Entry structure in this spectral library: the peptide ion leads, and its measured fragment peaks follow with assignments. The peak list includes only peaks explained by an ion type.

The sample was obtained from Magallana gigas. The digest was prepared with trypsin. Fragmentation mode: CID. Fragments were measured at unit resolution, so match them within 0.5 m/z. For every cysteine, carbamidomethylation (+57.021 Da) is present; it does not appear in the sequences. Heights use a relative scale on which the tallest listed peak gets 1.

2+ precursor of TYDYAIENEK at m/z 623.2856
237.1 / 0.298 = a2
265.1 / 0.192 = b2
380.2 / 0.226 = b3
390.2 / 0.122 = y3
515.2 / 0.151 = a4
519.2 / 0.363 = y4
520.2 / 0.086 = y4 iso1
543.1 / 0.104 = b4
572.9 / 0.081 = y9++
596.3 / 0.202 = b5-H2O
614.4 / 0.809 = p-H2O++
632.3 / 0.283 = y5
703.3 / 0.375 = y6
704.4 / 0.105 = y6 iso1
709.2 / 0.144 = b6-H2O
727.3 / 0.167 = b6
866.4 / 0.336 = y7
867.4 / 0.107 = y7 iso1
981.4 / 1.000 = y8
982.4 / 0.340 = y8 iso1
Certainty: 0.99

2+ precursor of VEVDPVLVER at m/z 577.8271
201.1 / 0.121 = a2
229.2 / 0.318 = b2
304.2 / 0.085 = y2
328.3 / 0.101 = b3
403.3 / 0.081 = y3
443.2 / 0.223 = b4
528.2 / 0.080 = y9++
568.6 / 1.000 = p-H2O++
712.4 / 0.533 = y6
713.4 / 0.085 = y6 iso1
827.4 / 0.417 = y7
828.4 / 0.070 = y7 iso1
851.4 / 0.084 = b8
926.5 / 0.830 = y8
927.4 / 0.243 = y8 iso1
Certainty: 0.99

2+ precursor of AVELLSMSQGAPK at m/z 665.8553
244.2 / 0.291 = y2
315.3 / 0.215 = y3
372.3 / 0.086 = y4
500.3 / 0.117 = y5
526.3 / 0.164 = b5
587.3 / 0.165 = y6
613.3 / 0.134 = b6
657.0 / 0.800 = p-H2O++
718.4 / 0.128 = y7
805.4 / 0.428 = y8
831.5 / 0.181 = b8
918.4 / 0.126 = y9
1016.4 / 0.310 = b10
1087.4 / 1.000 = b11
1088.5 / 0.122 = b11 iso1
Certainty: 0.99

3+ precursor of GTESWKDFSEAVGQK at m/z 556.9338
216.2 / 0.220 = y4++
332.3 / 0.280 = y3
431.4 / 0.239 = y4
476.4 / 0.166 = b8++
502.3 / 0.466 = y5
504.4 / 0.370 = y13+++
519.7 / 0.175 = b9++
538.4 / 0.419 = y14+++
575.4 / 0.172 = b10-H2O++
584.4 / 0.163 = b10++
619.9 / 0.361 = b11++
631.4 / 0.262 = y6
647.8 / 0.154 = y11++
669.6 / 0.339 = b12++
682.6 / 0.192 = y12-H2O++
691.6 / 0.747 = y12++
718.4 / 0.219 = y7
756.1 / 1.000 = y13++
Certainty: 0.99

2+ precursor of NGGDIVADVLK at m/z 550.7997
260.3 / 0.054 = y2
344.3 / 0.129 = b4
359.4 / 0.065 = y3
429.4 / 0.062 = a5
440.3 / 0.118 = b5-NH3
457.4 / 0.169 = b5 or y4-NH3
474.4 / 0.062 = y4
539.3 / 0.110 = b6-NH3
541.5 / 1.000 = p-H2O++
545.4 / 0.068 = y5
644.5 / 0.713 = y6
757.5 / 0.226 = y7
841.5 / 0.070 = b9
872.6 / 0.089 = y8
929.6 / 0.065 = y9
Certainty: 0.99